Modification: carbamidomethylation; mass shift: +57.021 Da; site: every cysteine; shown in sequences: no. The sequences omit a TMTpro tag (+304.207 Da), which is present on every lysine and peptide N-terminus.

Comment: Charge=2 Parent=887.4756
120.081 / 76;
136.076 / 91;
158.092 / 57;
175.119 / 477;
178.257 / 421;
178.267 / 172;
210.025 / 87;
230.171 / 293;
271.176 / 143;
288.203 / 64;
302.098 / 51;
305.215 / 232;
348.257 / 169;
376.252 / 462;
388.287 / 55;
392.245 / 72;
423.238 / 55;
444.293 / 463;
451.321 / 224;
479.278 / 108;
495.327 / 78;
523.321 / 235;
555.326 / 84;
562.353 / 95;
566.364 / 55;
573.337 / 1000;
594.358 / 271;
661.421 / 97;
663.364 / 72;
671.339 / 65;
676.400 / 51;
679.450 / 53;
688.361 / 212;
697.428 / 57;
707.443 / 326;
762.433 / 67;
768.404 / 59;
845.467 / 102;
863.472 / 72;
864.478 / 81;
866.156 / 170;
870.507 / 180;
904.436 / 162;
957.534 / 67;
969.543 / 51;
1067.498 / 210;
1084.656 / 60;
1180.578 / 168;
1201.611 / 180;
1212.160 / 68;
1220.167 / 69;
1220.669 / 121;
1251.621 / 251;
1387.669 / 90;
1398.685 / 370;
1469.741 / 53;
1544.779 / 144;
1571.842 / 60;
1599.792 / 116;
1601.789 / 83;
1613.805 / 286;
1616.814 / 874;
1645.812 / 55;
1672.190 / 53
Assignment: AFALYSEDEGVLR, probability 99%
Share of listed intensity explained: 58% | Bonds covered: 12 of 12 | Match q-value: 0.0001 | Precursor neutral mass: 1772.937 Da | Order not fixed by the main ion series: none
Fragment ions:
120.081 / 76 = imm. F;
136.076 / 91 = imm. Y;
158.092 / 57 = y1-17;
175.119 / 477 = y1;
178.257 / 421 = n/a;
178.267 / 172 = n/a;
210.025 / 87 = n/a;
230.171 / 293 = n/a;
271.176 / 143 = y2-17;
288.203 / 64 = y2;
302.098 / 51 = internal DEG;
305.215 / 232 = cleaved tag;
348.257 / 169 = a1;
376.252 / 462 = b1;
388.287 / 55 = n/a;
392.245 / 72 = n/a;
423.238 / 55 = n/a;
444.293 / 463 = y4;
451.321 / 224 = n/a;
479.278 / 108 = n/a;
495.327 / 78 = a2;
523.321 / 235 = b2;
555.326 / 84 = y5-18;
562.353 / 95 = n/a;
566.364 / 55 = a3;
573.337 / 1000 = y5;
594.358 / 271 = b3;
661.421 / 97 = n/a;
663.364 / 72 = n/a;
671.339 / 65 = y6-17;
676.400 / 51 = n/a;
679.450 / 53 = a4;
688.361 / 212 = y6;
697.428 / 57 = n/a;
707.443 / 326 = b4;
762.433 / 67 = n/a;
768.404 / 59 = n/a;
845.467 / 102 = n/a;
863.472 / 72 = n/a;
864.478 / 81 = n/a;
866.156 / 170 = n/a;
870.507 / 180 = b5;
904.436 / 162 = y8;
957.534 / 67 = b6;
969.543 / 51 = n/a;
1067.498 / 210 = y9;
1084.656 / 60 = n/a;
1180.578 / 168 = y10;
1201.611 / 180 = b8;
1212.160 / 68 = n/a;
1220.167 / 69 = n/a;
1220.669 / 121 = n/a;
1251.621 / 251 = y11;
1387.669 / 90 = b10;
1398.685 / 370 = y12;
1469.741 / 53 = n/a;
1544.779 / 144 = n/a;
1571.842 / 60 = n/a;
1599.792 / 116 = n/a;
1601.789 / 83 = n/a;
1613.805 / 286 = n/a;
1616.814 / 874 = n/a;
1645.812 / 55 = n/a;
1672.190 / 53 = n/a

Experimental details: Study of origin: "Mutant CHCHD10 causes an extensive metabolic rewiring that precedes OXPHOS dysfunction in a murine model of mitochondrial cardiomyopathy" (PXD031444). The specimen is from Mus musculus. The sample: material: heart. Proteins were proteolysed with trypsin. Instrument and fragmentation method: Orbitrap Fusion Lumos, HCD.